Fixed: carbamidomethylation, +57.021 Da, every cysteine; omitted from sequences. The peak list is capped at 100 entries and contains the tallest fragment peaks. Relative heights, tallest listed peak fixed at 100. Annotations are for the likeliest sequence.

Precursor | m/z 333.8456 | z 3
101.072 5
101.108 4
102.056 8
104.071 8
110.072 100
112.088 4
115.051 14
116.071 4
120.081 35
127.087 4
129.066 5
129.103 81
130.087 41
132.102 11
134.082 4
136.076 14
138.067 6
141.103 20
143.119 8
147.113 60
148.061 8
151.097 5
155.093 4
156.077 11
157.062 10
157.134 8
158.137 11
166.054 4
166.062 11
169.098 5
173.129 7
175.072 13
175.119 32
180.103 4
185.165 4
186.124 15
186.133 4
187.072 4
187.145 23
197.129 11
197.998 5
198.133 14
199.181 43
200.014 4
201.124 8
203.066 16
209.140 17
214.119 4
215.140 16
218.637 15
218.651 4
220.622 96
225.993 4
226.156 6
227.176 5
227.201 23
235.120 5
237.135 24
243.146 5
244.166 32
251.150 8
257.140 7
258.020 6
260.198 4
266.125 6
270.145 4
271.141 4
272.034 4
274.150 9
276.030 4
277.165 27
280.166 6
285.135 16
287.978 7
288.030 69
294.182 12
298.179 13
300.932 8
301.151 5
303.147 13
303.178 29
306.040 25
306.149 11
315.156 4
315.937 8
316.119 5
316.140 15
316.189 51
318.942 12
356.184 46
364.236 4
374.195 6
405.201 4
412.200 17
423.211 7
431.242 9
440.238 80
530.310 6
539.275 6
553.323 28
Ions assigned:
y1: 147.113
y2: 244.166
y3++: 180.103
b2: 214.119
b3: 271.141
b4++: 257.140
y1-H2O: 129.103
y1-NH3: 130.087
y2-H2O: 226.156
a2: 186.124
a3: 243.146
Imm-Q: 101.072
Imm-K: 101.108
Sequences that fit: {"NVGK[GG]QDPK": "90%"}
PTMs: a diglycine remnant of ubiquitin on K4 | Calculated monoisotopic mass: 998.5145 Da | Error: +0.5 ppm | Backbone bonds with an ion: 6 of 7 | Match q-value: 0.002 | Species: Homo sapiens | Order taken from the database: N1-V2

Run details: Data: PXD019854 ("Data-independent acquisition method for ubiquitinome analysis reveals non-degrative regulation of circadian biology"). Organism: Homo sapiens. The protease used was trypsin. MS instrument: Q Exactive | fragmentation: HCD.